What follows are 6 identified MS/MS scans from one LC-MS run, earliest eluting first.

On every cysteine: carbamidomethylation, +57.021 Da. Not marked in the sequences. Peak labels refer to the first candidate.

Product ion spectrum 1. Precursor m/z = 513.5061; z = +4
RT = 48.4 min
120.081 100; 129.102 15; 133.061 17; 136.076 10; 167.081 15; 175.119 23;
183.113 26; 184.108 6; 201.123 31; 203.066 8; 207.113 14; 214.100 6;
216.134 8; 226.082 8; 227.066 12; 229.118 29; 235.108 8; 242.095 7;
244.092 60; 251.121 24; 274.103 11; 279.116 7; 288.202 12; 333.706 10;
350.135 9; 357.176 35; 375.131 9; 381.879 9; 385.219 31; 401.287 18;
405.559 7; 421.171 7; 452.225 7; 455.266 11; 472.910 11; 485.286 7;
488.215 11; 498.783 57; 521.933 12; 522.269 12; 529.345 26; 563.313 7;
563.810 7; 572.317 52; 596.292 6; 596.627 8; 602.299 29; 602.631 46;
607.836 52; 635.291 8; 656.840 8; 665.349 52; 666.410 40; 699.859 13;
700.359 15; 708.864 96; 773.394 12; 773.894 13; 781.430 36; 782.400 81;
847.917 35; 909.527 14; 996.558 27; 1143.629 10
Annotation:
175.119: y1
288.202: y2
401.287: y3
529.345: y4
666.410: y5
333.706: y5++
781.430: y6
909.527: y7
455.266: y7++
996.558: y8
498.783: y8++
1143.629: y9
572.317: y9++
381.879: y9+++
607.836: y10++
405.559: y10+++
665.349: y11++
708.864: y12++
472.910: y12+++
782.400: y13++
521.933: y13+++
847.917: y14++
229.118: b2
357.176: b3
488.215: b4
635.291: b5
563.313: y9-H2O++
656.840: y11-NH3++
699.859: y12-H2O++
773.394: y13-H2O++
201.123: a2
203.066: internal-SD
207.113: internal-FS-CO
216.134: internal-SK
235.108: internal-FS
244.092: internal-DQ
251.121: internal-MF-CO
274.103: internal-SDA
279.116: internal-MF
350.135: internal-FSD
375.131: internal-DQM
421.171: internal-FSDA
120.081: imm(F)
522.269: y13+++ isotope
563.810: y9-H2O++ isotope
700.359: y12-H2O++ isotope
773.894: y13-H2O++ isotope
Top candidate: LDQMFSDAFSKDHQLLR (0.99)
Theoretical neutral mass: 2049.9942 Da
Measured neutral mass: 2049.995 Da
Order not fixed by the main ion series: L1-D2

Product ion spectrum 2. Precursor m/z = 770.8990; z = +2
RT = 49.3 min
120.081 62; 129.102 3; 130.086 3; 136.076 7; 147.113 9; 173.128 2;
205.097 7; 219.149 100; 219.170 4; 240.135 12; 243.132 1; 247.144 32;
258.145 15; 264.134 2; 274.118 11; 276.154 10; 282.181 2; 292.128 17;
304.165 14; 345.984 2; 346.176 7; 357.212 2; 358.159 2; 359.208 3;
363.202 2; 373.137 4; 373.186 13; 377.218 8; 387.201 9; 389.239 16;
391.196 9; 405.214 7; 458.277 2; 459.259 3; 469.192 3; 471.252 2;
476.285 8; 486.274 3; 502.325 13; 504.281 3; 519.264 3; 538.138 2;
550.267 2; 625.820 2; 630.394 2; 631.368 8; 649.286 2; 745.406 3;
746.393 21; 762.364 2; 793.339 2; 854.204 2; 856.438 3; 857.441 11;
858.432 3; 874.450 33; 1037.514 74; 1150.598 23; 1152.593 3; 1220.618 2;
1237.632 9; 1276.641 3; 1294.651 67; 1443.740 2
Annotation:
147.113: y1
276.154: y2
389.239: y3
502.325: y4
631.368: y5
746.393: y6
874.450: y7
1037.514: y8
519.264: y8++
1150.598: y9
1237.632: y10
1294.651: y11
247.144: b2
304.165: b3
391.196: b4
504.281: b5
129.102: y1-H2O
130.086: y1-NH3
258.145: y2-H2O
856.438: y7-H2O
1276.641: y11-H2O
373.186: b4-H2O
486.274: b5-H2O
219.149: a2
363.202: a4
476.285: a5
205.097: internal-FG
243.132: internal-Q[+0.9840]I
264.134: internal-YQ-CO
292.128: internal-YQ
358.159: internal-DQ[+0.9840]I
373.137: internal-QDQ[+0.9840]
405.214: internal-LYQ
120.081: imm(F)
136.076: imm(Y)
Top candidate: VFGSLYQDQ[+0.9840]ILEK (0.98)
Theoretical neutral mass: 1539.7821 Da
Measured neutral mass: 1539.783 Da
Order not fixed by the main ion series: V1-F2

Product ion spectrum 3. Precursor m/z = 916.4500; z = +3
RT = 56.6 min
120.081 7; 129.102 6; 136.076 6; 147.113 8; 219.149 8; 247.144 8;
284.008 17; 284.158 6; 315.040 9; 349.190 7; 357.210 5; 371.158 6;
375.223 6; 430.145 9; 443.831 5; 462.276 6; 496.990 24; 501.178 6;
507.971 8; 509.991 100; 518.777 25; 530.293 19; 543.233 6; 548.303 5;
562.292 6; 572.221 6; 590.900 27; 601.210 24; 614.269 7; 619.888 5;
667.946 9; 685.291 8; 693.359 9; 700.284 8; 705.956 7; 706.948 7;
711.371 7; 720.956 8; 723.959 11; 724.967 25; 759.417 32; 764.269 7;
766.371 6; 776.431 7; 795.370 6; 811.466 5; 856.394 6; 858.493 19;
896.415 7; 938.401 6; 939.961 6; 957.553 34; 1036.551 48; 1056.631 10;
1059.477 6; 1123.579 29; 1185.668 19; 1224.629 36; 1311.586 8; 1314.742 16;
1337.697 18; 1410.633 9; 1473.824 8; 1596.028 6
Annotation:
147.113: y1
349.190: y3
462.276: y4
776.431: y7
1036.551: y9
518.777: y9++
1123.579: y10
562.292: y10++
1224.629: y11
1337.697: y12
247.144: b2
548.303: b5
711.371: b6
1311.586: b12
1410.633: b13
129.102: y1-H2O
759.417: y7-NH3
530.293: b5-H2O
693.359: b6-H2O
219.149: a2
371.158: internal-PSGE
601.210: internal-PSGEDD
120.081: imm(F)
136.076: imm(Y)
Top candidate: FVTSIYPSGEDDVITSPYNSILAMK (0.99)
Theoretical neutral mass: 2746.3411 Da
Measured neutral mass: 2746.328 Da
Order not fixed by the main ion series: F1-V2, T3-I5, P7-D12, P17-Y18, N19-I21, A23-M24

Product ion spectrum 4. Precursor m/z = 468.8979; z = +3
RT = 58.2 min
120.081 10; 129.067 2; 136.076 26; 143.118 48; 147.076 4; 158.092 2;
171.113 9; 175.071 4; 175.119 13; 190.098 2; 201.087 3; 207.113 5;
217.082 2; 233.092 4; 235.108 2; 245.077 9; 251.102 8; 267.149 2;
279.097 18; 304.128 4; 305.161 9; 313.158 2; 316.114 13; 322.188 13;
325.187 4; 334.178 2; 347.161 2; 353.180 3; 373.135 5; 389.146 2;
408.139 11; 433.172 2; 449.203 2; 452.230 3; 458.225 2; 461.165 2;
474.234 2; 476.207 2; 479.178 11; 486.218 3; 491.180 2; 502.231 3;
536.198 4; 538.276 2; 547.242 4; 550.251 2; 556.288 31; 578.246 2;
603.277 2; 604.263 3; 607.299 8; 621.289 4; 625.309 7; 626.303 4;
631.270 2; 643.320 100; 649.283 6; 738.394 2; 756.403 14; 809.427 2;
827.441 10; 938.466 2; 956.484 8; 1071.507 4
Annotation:
175.119: y1
322.188: y2
556.288: y4
643.320: y5
756.403: y6
827.441: y7
956.484: y8
1071.507: y9
171.113: b2
334.178: b3
449.203: b4
578.246: b5
649.283: b6
158.092: y1-NH3
305.161: y2-NH3
452.230: y3-NH3
538.276: y4-H2O
625.309: y5-H2O
313.158: y5-H2O++
738.394: y6-H2O
809.427: y7-H2O
938.466: y8-H2O
631.270: b6-H2O
143.118: a2
550.251: a5
621.289: a6
147.076: internal-SS-CO
175.071: internal-SS
201.087: internal-EA
207.113: internal-SF-CO
217.082: internal-DE-CO
235.108: internal-SF
245.077: internal-DE
251.102: internal-YD-CO
279.097: internal-YD
316.114: internal-DEA
408.139: internal-YDE
479.178: internal-YDEA
120.081: imm(F)
136.076: imm(Y)
Top candidate: GIYDEAISSFFR (0.99)
Theoretical neutral mass: 1403.6721 Da
Measured neutral mass: 1403.672 Da
Order not fixed by the main ion series: G1-I2, S9-F10

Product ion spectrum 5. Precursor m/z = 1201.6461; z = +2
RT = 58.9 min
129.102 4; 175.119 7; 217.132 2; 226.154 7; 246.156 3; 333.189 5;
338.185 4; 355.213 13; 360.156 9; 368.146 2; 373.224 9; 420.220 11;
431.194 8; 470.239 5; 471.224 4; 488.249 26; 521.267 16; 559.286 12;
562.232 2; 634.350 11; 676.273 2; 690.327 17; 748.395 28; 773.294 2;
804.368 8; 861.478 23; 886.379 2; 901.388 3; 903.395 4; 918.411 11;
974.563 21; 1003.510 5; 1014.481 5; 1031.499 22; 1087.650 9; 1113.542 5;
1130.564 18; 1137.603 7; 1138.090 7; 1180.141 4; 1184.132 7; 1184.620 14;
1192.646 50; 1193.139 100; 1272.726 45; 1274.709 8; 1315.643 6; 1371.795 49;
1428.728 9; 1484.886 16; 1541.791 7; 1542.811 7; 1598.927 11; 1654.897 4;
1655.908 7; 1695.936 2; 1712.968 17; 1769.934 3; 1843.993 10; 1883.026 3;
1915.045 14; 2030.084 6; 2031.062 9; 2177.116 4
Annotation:
175.119: y1
246.156: y2
333.189: y3
420.220: y4
521.267: y5
634.350: y6
748.395: y7
861.478: y8
974.563: y9
1087.650: y10
1272.726: y12
1371.795: y13
1484.886: y14
1598.927: y15
1712.968: y16
1843.993: y17
1915.045: y18
2030.084: y19
2177.116: y20
1137.603: y21++
226.154: b2
373.224: b3
488.249: b4
559.286: b5
690.327: b6
804.368: b7
918.411: b8
1031.499: b9
1130.564: b10
1315.643: b12
1428.728: b13
1654.897: b15
1695.936: y16-NH3
355.213: b3-H2O
470.239: b4-H2O
471.224: b4-NH3
901.388: b8-NH3
1113.542: b10-NH3
1192.646: p-H2O++
1193.139: p-NH3++
360.156: internal-PFD
431.194: internal-PFDA
562.232: internal-PFDAM
676.273: internal-PFDAMN
1655.908: b15 isotope
Top candidate: KPFDAMNNIVANLLLNLTSSAR (0.99)
Theoretical neutral mass: 2401.2788 Da
Measured neutral mass: 2401.278 Da
Order not fixed by the main ion series: A11-N12

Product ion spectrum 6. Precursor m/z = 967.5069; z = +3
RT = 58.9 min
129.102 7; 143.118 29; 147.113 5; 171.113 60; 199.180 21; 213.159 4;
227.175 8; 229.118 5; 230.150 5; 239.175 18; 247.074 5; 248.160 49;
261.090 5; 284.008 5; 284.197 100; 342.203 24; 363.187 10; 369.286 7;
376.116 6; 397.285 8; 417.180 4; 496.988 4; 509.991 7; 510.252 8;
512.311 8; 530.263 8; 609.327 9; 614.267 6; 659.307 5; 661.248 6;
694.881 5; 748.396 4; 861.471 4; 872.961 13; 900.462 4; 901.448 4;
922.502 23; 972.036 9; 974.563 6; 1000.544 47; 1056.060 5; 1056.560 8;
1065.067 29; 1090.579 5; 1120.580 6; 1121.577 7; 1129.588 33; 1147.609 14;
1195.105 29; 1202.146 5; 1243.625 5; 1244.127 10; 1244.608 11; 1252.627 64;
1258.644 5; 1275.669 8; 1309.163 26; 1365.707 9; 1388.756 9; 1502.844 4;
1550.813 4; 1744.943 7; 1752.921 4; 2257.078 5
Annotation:
147.113: y1
248.160: y2
363.187: y3
510.252: y4
609.327: y5
1090.579: y9
1147.609: y10
1275.669: y11
1388.756: y12
694.881: y12++
1744.943: y15
872.961: y15++
922.502: y16++
972.036: y17++
1000.544: y18++
1065.067: y19++
1129.588: y20++
1195.105: y21++
1252.627: y22++
1309.163: y23++
1365.707: y24++
171.113: b2
284.197: b3
397.285: b4
512.311: b5
129.102: y1-H2O
230.150: y2-H2O
1258.644: y11-NH3
1056.060: y19-H2O++
1056.560: y19-NH3++
1120.580: y20-H2O++
1243.625: y22-H2O++
143.118: a2
369.286: a4
199.180: internal-LI-CO
213.159: internal-VL
227.175: internal-LI
229.118: internal-ID
247.074: internal-DM
261.090: internal-ME
342.203: internal-LID
376.116: internal-DME
1244.127: y22-H2O++ isotope
Top candidate: AVLIDMEEGVVNEILQGPLRDVFDTK (0.99)
Theoretical neutral mass: 2899.5001 Da
Measured neutral mass: 2899.499 Da
Order not fixed by the main ion series: A1-V2, N12-I14, P18-D21

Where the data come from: Organism of origin: Homo sapiens. The proteins underwent trypsin digestion. Fragmentation used: HCD.